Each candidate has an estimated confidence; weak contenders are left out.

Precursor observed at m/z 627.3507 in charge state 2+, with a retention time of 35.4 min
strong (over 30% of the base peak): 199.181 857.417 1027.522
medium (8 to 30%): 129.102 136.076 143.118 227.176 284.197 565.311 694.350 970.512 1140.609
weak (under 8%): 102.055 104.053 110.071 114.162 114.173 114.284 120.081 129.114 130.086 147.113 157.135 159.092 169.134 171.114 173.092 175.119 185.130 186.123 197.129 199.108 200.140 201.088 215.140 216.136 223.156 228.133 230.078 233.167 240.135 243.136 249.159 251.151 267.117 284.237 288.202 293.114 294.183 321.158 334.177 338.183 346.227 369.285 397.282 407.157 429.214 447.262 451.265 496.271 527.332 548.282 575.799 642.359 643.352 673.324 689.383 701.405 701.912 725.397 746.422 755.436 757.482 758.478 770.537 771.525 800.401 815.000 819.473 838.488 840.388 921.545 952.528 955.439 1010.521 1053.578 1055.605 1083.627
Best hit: LLGIYENLYR
P(correct): 99%
Modified residues: none
Monoisotopic mass: 1252.6816 Da
Bonds covered: 9 of 9
Stretches of unproven order: none
Assignments:
1027.52  y8
857.42  y6
199.18  a2
284.20  b3
227.18  b2
694.35  y5
1140.61  y9
136.08  imm Y
565.31  y4
143.12  LG-CO internal
369.29  a4
175.12  y1
338.18  y2
171.11  LG internal
102.06  imm E
334.18  GIY internal
451.27  y3
429.21  y6^2
840.39  y6-NH3
548.28  y4-NH3
397.28  b4
407.16  YEN internal
293.11  YE internal
689.38  b6
228.13  NL internal
447.26  LGIY internal
129.11  imm R
321.16  y2-NH3
200.14  NL-CO internal

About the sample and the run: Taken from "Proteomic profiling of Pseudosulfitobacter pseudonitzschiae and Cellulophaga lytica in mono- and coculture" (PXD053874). Organisms in this study: Cellulophaga lytica and Pseudosulfitobacter pseudonitzschiae. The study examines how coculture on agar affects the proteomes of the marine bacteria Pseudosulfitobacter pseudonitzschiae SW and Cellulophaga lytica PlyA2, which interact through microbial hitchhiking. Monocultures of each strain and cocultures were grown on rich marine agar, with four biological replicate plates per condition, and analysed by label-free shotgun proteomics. Recorded for this sample: material: cells from agar colonies; medium: RMAR agar (1.2% agar). Proteolytic enzyme: trypsin. Peptides were fragmented with HCD and the spectra were recorded on Orbitrap Exploris 480.